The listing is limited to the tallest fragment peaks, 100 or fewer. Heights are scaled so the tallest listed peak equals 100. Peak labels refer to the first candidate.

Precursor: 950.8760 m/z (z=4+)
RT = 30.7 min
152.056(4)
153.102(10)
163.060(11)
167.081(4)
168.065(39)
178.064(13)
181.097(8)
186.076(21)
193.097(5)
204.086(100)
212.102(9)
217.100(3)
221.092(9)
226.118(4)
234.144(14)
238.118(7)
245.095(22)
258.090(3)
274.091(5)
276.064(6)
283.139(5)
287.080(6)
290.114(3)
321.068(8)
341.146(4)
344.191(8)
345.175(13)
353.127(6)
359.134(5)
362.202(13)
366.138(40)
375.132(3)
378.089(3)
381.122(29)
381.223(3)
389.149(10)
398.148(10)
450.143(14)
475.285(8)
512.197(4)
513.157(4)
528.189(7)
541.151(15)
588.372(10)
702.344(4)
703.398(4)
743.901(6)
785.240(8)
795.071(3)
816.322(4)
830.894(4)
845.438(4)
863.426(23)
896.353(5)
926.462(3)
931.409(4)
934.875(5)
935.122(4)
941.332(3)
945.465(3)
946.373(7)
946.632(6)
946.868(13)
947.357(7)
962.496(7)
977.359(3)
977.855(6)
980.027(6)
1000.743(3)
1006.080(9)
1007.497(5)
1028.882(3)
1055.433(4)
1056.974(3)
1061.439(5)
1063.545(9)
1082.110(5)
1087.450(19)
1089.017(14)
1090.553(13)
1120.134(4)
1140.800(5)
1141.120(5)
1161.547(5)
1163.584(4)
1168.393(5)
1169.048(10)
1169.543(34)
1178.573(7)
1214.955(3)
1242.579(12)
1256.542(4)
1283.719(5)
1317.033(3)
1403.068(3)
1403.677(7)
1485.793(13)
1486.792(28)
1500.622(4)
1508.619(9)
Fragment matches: y2 at 234.144 | y3 at 362.202 | y4 at 475.285 | y5 at 588.372 | y6 at 703.398 | y7 at 863.426 | y8 at 962.496 | y9 at 1063.545 | y10 at 1178.573 | y12 at 1403.677 | y12^2 at 702.344 | y21^2 at 1317.033 | y23^2 at 1403.068 | y25^2 at 1508.619 | y25^3 at 1006.080 | y27^3 at 1087.450 | y28^3 at 1140.800 | b2 at 221.092 | b3 at 381.122 | b4 at 541.151 | b6 at 785.240 | b24^3 at 980.027 | y3-18 at 344.191 | y3-17 at 345.175 | y8-17 at 945.465 | y10-17 at 1161.547 | a2 at 193.097 | a3 at 353.127 | a4 at 513.157 | p-64^4 at 934.875 | p-18^4 at 946.373 | internal PNA at 283.139 | internal PQD at 341.146 | internal M(ox)PN at 359.134 | internal VC(cam)D at 375.132 | internal GC(cam)C(cam) at 378.089 | internal C(cam)DL at 389.149 | p-64^4 isotope at 935.122 | p-18^4 isotope at 946.632
Best hit: YGC(cam)C(cam)PM(ox)PNATC(cam)C(cam)SDHLHC(cam)C(cam)PQDTVC(cam)DLIQSK - confident, 99%
Formula: C150H234N46O54S8
Calculated monoisotopic mass: 3799.4744 Da
Mass error: +0.1 ppm
Bond coverage: 16 of 30
Observed mass: 3799.475 Da
Order taken from the database: Y1-G2, P5-M6, P7-N8, A9-T10, C11-C19, P20-Q21, S30-K31

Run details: The protease used was trypsin. The data were collected using HCD fragmentation.